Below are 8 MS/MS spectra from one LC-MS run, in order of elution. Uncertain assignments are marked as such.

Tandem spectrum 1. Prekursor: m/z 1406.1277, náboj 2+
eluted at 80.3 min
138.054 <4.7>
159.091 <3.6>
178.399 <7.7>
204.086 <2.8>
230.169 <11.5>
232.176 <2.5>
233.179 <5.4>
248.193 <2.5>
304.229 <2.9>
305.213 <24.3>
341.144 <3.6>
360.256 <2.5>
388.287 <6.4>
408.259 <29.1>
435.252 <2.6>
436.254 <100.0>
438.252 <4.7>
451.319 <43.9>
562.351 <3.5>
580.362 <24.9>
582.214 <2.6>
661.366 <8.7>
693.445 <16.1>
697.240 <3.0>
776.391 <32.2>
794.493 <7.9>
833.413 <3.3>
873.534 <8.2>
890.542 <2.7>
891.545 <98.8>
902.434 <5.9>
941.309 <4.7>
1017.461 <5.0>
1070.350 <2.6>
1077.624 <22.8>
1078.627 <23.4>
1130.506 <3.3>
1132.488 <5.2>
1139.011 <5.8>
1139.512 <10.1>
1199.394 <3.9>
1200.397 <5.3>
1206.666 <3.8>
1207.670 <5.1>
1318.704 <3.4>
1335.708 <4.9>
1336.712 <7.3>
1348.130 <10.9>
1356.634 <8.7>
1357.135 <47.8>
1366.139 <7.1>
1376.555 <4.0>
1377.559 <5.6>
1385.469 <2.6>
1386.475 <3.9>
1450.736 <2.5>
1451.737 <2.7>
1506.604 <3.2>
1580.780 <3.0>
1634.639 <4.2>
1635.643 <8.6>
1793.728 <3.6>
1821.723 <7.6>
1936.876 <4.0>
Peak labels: 451.319 y1 +K[TMTpro], 580.362 y2 +E, 693.445 y3 +L, 794.493 y4 +T, 891.545 y5 +P, 1077.624 y6 +W, 1206.666 y7 +E, 1335.708 y8 +E, 1450.736 y9 +D, 436.254 b1 +[TMTpro]-M, 661.366 b3 +PQ, 776.391 b4 +D, 833.413 b5 +G, 562.351 y2-18, 873.534 y5-18, 902.434 b6-98, 1017.461 b7-98, 1132.488 b8-98, 1376.555 b10-98, 1634.639 b12-98, 408.259 a1, 341.144 PQD internal, 159.091 imm(W), 305.213 intact tag, 1078.627 y6 isotope, 1207.670 y7 isotope, 1336.712 y8 isotope, 1377.559 b10-98 isotope, 1451.737 y9 isotope, 1635.643 b12-98 isotope
Sequences that fit:
1. [TMTpro]-MPQDGS[Phospho]DDEDEEWPTLEK[TMTpro] selected as M+2, secure, 99%

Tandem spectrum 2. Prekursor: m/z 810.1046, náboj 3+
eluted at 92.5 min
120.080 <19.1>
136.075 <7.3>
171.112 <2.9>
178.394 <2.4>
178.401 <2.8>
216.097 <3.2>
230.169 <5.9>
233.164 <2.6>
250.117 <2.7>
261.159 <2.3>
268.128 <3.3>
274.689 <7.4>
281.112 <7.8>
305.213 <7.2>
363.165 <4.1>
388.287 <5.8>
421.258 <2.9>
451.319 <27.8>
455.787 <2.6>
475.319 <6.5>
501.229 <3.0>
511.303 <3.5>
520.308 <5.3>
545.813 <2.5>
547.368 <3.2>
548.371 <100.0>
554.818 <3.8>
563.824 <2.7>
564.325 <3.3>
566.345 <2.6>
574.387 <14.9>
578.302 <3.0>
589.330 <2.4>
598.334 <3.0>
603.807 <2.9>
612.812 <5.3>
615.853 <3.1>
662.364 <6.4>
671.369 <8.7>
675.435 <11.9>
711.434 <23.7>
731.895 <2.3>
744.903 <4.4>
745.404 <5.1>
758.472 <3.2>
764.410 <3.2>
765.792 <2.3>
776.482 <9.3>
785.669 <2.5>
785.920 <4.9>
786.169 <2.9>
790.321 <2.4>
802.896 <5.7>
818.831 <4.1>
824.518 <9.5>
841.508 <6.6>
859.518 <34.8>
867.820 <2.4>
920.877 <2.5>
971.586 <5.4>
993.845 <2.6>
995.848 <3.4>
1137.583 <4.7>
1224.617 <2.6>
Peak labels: 451.319 y1 +K[TMTpro], 548.371 y2 +P, 274.689 y2^2+, 711.434 y3 +Y, 824.518 y4 +L, 971.586 y5 +F, 475.319 b2 +[TMTpro]-GL, 574.387 b3 +V, 675.435 b4 +T, 776.482 b5 +T, 758.472 b5-18, 859.518 b6-98, 1137.583 b8-18, 1224.617 b9-18, 216.097 SQ internal, 233.164 FL-28 internal, 261.159 FL internal, 363.165 SQF internal, 501.229 PTSSQ internal, 120.080 imm(F), 136.075 imm(Y), 305.213 intact tag
Sequences that fit:
1. [TMTpro]-GLVTTT[Phospho]PTSSQFLYPK[TMTpro], probable, 95%

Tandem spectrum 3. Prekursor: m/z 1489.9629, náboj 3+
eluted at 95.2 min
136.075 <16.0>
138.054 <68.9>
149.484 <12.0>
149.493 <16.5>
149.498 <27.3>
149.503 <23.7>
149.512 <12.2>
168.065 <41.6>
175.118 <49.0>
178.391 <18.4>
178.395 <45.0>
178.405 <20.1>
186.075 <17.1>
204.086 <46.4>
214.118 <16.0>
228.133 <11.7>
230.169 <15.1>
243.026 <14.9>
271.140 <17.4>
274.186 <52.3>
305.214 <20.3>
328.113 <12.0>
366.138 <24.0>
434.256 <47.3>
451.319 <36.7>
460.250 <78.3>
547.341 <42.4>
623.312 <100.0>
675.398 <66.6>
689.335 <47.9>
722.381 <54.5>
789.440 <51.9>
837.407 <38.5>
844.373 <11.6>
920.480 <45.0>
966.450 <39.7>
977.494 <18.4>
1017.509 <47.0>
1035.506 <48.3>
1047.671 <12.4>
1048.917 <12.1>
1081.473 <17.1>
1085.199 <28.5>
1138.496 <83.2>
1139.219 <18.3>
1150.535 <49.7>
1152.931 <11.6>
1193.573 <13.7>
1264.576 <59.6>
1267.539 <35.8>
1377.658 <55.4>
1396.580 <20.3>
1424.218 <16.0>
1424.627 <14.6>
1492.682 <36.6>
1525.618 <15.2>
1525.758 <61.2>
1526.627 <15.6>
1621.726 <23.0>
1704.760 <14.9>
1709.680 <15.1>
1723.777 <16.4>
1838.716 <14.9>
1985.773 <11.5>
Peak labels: 175.118 y1 +R, 274.186 y2 +V, 460.250 y4 +GE, 623.312 y5 +Y, 722.381 y6 +V, 837.407 y7 +D, 966.450 y8 +E, 1081.473 y9 +D, 1138.496 y10 +G, 1267.539 y11 +E, 1396.580 y12 +E, 1525.618 y13 +E, 434.256 b1 +[TMTpro]-E, 547.341 b2 +I, 675.398 b3 +Q, 789.440 b4 +N, 920.480 b5 +M, 1035.506 b6 +D, 1150.535 b7 +D, 1264.576 b8 +N, 1377.658 b9 +I, 1492.682 b10 +D, 1621.726 b11 +E, 1709.680 y15-98, 1838.716 y16-98, 1985.773 y17-98, 1704.760 b12-18, 214.118 VN internal, 228.133 NI internal, 271.140 GVN internal, 136.075 imm(Y), 305.214 intact tag, 1526.627 y13 isotope
Sequences that fit:
1. [TMTpro]-EIQNMDDNIDETYGVNVQFES[Phospho]DEEEGDEDVYGEVR selected as M+2, secure, 98%

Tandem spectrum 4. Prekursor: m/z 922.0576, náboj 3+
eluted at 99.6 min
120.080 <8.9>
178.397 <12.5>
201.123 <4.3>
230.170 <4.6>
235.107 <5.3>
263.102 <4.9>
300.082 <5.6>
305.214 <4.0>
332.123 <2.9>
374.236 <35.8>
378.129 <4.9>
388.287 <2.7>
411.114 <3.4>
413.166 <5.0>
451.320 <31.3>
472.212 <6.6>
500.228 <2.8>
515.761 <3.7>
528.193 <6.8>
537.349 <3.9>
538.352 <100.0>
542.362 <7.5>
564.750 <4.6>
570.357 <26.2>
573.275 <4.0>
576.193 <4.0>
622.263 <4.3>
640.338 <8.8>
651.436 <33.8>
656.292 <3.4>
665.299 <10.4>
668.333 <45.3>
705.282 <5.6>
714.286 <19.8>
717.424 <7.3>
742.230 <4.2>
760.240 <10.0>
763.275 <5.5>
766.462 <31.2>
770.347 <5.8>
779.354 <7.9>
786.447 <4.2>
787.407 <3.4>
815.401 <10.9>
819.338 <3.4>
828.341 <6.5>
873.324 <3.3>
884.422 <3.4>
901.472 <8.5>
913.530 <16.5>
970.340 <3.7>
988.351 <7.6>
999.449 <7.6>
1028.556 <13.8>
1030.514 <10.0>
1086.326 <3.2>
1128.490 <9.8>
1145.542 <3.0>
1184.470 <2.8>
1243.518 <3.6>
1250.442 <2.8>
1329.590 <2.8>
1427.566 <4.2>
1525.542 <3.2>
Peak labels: 451.320 y1 +K[TMTpro], 538.352 y2 +S, 651.436 y3 +I, 766.462 y4 +D, 913.530 y5 +F, 1028.556 y6 +D, 472.212 b1 +[TMTpro]-S[Phospho], 668.333 b3 +PV, 815.401 b4 +F, 570.357 b3-98, 717.424 b4-98, 884.422 b5-98, 999.449 b6-98, 1128.490 b7-98, 1243.518 b8-98, 1525.542 b10-98, 640.338 a3, 787.407 a4, 201.123 IS internal, 235.107 DF-28 internal, 263.102 DF internal, 378.129 DFD internal, 120.080 imm(F), 305.214 intact tag
Sequences that fit:
1. [TMTpro]-S[Phospho]PVFS[Phospho]DEDS[Phospho]DLDFDISK[TMTpro], secure, 99%

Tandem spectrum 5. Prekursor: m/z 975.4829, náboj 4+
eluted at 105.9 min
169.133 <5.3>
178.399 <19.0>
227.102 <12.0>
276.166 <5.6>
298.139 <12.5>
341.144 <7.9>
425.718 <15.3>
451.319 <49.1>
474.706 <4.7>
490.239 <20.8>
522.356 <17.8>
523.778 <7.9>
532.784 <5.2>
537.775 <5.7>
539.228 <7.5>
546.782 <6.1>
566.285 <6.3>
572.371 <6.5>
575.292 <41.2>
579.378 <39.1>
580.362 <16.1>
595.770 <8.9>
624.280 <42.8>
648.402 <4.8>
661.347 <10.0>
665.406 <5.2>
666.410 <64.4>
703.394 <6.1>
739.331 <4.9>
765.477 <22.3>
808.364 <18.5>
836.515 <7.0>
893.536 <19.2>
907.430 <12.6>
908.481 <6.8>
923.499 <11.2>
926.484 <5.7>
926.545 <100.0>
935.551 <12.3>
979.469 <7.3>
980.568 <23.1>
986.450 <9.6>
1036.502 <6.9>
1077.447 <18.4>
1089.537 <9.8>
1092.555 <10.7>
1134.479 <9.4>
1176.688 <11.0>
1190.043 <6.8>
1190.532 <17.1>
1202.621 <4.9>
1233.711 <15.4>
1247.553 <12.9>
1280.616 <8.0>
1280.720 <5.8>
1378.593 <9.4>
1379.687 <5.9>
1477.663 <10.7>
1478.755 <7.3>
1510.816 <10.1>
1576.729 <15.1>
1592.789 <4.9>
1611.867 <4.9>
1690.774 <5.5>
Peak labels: 451.319 y1 +K[TMTpro], 522.356 y2 +A, 579.378 y3 +G, 666.410 y4 +S, 765.477 y5 +V, 836.515 y6 +A, 893.536 y7 +G, 980.568 y8 +S, 1176.688 y10 +PV, 1233.711 y11 +G, 1510.816 y14 +GGY, 1611.867 y15 +T, 1077.447 b6, 1190.532 b7 +I, 1247.553 b8 +G, 1378.593 b9 +M, 1477.663 b10 +V, 1576.729 b11 +V, 1690.774 b13 +GG, 648.402 y4-18, 1202.621 y25-18^2+, 703.394 b4-98, 979.469 b6-98, 1092.555 b7-98, 1280.616 b9-98, 1379.687 b10-98, 1478.755 b11-98, 1592.789 b13-98, 227.102 PE internal, 298.139 PEA internal, 341.144 GGPE internal
Sequences that fit:
1. [TMTpro]-SLS[Phospho]EM[Oxidation]EIGMVVGGPEASAAATGGYGPVSGAVSGAK[TMTpro], favoured, 70%
2. [TMTpro]-S[Phospho]LSEM[Oxidation]EIGMVVGGPEASAAATGGYGPVSGAVSGAK[TMTpro], outside chance, 25%

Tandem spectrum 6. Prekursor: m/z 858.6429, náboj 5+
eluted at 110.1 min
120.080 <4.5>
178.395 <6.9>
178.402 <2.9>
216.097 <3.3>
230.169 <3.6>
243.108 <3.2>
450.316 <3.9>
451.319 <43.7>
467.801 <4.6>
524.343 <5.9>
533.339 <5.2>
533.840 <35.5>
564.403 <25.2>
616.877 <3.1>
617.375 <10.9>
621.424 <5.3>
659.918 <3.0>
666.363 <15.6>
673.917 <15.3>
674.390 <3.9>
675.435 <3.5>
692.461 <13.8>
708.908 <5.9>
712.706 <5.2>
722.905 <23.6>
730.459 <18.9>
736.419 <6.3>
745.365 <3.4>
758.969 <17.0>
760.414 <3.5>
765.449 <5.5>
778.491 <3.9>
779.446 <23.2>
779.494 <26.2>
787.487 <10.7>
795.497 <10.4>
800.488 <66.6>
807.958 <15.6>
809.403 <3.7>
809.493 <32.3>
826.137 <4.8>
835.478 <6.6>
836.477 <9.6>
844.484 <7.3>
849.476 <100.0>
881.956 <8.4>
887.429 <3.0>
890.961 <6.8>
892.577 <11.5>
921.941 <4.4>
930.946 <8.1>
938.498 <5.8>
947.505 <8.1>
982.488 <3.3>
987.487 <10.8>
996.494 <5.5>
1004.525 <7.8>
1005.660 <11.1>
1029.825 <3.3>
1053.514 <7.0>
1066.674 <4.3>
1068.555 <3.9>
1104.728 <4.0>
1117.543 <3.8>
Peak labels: 451.319 y1 +K[TMTpro], 564.403 y2 +L, 692.461 y3 +Q, 779.494 y4 +S, 892.577 y5 +I, 1005.660 y6 +L, 1104.728 y7 +V, 1066.674 b4, 533.840 b4^2+, 809.403 b9^2+, 996.494 b13^2+, 1053.514 b14^2+ +N, 1117.543 b15^2+ +Q, 675.435 y3-17, 616.877 b6-98^2+, 674.390 b7-98^2+, 760.414 b9-98^2+, 887.429 b11-18^2+, 890.961 b12-98^2+, 930.946 b12-18^2+, 947.505 b13-98^2+, 987.487 b13-18^2+, 1004.525 b14-98^2+, 1068.555 b15-98^2+, 216.097 GGT internal, 120.080 imm(F)
Sequences that fit:
1. [TMTpro]-LESK[TMTpro]PS[Phospho]N[Deamidated]GDSSSINQSADSGGTDNFVLISQLK[TMTpro], probable, 90%

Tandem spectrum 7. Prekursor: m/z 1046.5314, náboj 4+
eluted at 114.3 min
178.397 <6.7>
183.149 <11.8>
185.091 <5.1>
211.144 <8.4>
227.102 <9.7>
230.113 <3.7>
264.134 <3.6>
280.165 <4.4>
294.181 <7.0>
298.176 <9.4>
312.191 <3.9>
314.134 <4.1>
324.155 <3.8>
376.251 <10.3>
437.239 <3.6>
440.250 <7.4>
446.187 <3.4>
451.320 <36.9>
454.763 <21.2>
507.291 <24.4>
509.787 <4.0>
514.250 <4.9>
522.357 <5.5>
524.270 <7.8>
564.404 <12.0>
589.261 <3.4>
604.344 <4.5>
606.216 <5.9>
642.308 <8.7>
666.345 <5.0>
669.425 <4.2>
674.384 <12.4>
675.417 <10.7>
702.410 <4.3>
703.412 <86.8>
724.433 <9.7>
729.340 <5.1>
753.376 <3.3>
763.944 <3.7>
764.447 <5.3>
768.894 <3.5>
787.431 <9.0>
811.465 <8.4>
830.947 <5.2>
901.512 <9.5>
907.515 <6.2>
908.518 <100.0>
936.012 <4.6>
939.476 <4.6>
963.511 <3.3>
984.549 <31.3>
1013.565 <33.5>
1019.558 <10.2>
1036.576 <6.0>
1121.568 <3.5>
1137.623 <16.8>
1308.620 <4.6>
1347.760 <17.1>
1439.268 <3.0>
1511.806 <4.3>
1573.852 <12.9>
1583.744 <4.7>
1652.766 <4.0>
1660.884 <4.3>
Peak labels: 451.320 y1 +K[TMTpro], 564.404 y2 +I, 724.433 y3 +C[Carbamidomethyl], 811.465 y4 +S, 908.518 y5 +P, 454.763 y5^2+, 1036.576 y6 +Q, 1137.623 y7 +T, 1347.760 y9 +PI, 674.384 y9^2+, 1573.852 y11 +PE, 787.431 y11^2+, 1660.884 y12 +S, 830.947 y12^2+, 936.012 y14^2+ +PI, 376.251 b1 +[TMTpro]-A, 507.291 b2 +M, 604.344 b3 +P, 703.412 b4 +V, 901.512 b6 +PT, 1308.620 b9 +T[Phospho]PE, 1583.744 b11 +FQ, 1019.558 y6-17, 509.787 y6-18^2+, 984.549 b7-98, 1652.766 b12-18, 675.417 a4, 183.149 PI-28 internal, 185.091 SP internal, 211.144 PI internal, 227.102 PE internal, 230.113 TQ internal, 280.165 VPT-18 internal, 294.181 PVP internal, 298.176 VPT internal, 312.191 PIT internal, 314.134 SPE internal, 324.155 PEP internal, 437.239 PEPI internal, 440.250 PITQ internal, 446.187 TTDQ internal, 514.250 PVTTD internal, 524.270 PISPE internal, 589.261 PEFQS internal, 606.216 PTT[Phospho]PE internal, 642.308 PVTTDQ internal, 666.345 PEPITQ internal
Sequences that fit:
1. [TMTpro]-AMPVPTT[Phospho]PEFQSPVTTDQPISPEPITQPSC[Carbamidomethyl]IK[TMTpro] selected as M+1, probable, 95%

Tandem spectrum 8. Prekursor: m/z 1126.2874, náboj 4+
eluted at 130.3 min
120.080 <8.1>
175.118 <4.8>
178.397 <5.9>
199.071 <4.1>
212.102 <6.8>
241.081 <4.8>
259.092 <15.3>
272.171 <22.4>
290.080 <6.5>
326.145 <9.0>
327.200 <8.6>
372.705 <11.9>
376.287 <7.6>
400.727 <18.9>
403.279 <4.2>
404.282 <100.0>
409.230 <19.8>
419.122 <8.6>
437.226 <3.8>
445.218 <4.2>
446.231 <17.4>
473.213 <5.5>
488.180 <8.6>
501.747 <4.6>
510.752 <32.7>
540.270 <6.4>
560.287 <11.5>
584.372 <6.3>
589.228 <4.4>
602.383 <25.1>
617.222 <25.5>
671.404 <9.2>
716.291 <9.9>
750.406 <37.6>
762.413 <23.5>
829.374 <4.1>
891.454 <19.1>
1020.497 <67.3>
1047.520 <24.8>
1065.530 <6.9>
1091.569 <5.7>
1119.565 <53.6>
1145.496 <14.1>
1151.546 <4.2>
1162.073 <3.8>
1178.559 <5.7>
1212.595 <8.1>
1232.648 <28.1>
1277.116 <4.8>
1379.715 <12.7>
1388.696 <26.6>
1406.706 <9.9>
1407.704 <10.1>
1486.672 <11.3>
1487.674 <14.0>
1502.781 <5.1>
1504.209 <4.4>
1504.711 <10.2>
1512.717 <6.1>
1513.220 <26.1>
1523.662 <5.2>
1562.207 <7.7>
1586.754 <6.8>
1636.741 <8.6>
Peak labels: 175.118 y1 +R, 272.171 y2 +P, 409.230 y3 +H, 540.270 y4 +M, 750.406 y6 +PL, 1145.496 y9 +PMS[Phospho], 1486.672 y12 +PLM, 1562.207 y28^2+, 404.282 b1 +[TMTpro]-V, 602.383 b3 +PT, 762.413 b4 +C[Carbamidomethyl], 891.454 b5 +E, 1020.497 b6 +E, 1119.565 b7 +V, 1232.648 b8 +I, 1379.715 b9 +F, 1047.520 y9-98, 1178.559 y10-98, 1388.696 y12-98, 1162.073 y22-98^2+, 1212.595 y23-98^2+, 1277.116 y24-98^2+, 1513.220 y28-98^2+, 1586.754 y29-98^2+, 584.372 b3-18, 376.287 a1, 1091.569 a7, 212.102 PN internal, 241.081 EE-18 internal, 259.092 EE internal, 290.080 C[Carbamidomethyl]E internal, 326.145 PNN internal, 419.122 C[Carbamidomethyl]EE internal, 473.213 FPNN internal, 488.180 PTC[Carbamidomethyl]E internal, 617.222 PTC[Carbamidomethyl]EE internal, 716.291 PTC[Carbamidomethyl]EEV internal, 120.080 imm(F), 1487.674 y12 isotope
Sequences that fit:
1. [TMTpro]-VPTC[Carbamidomethyl]EEVIFPNNFETGN[Deamidated]GGNVQGHLPLMPMS[Phospho]PLMHPR, uncertain, 50%
2. [TMTpro]-VPTC[Carbamidomethyl]EEVIFPNNFETGNGGNVQGHLPLMPMS[Phospho]PLMHPR selected as M+1, outside chance, 20%
3. [TMTpro]-VPTC[Carbamidomethyl]EEVIFPNNFETGNGGN[Deamidated]VQGHLPLMPMS[Phospho]PLMHPR, outside chance, 10%
4. another sequence or form, outside chance, 20%

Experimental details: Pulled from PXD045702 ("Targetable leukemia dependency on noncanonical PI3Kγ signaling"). This sample is of Homo sapiens origin. The study examines the dependency of acute leukemia cells on noncanonical PI3Kγ signaling, including PAK1 as a substrate, and the effects of the PI3Kγ inhibitor eganelisib. These runs are two injections of one TMTpro-18plex multiplexed phosphopeptide-enriched sample, so the conditions are mixed within each run. The sample: extract: phosphopeptide enrichment (Fe-NTA). Peptides were generated by digestion with trypsin. Note that the data were acquired on Orbitrap Fusion Lumos with HCD fragmentation.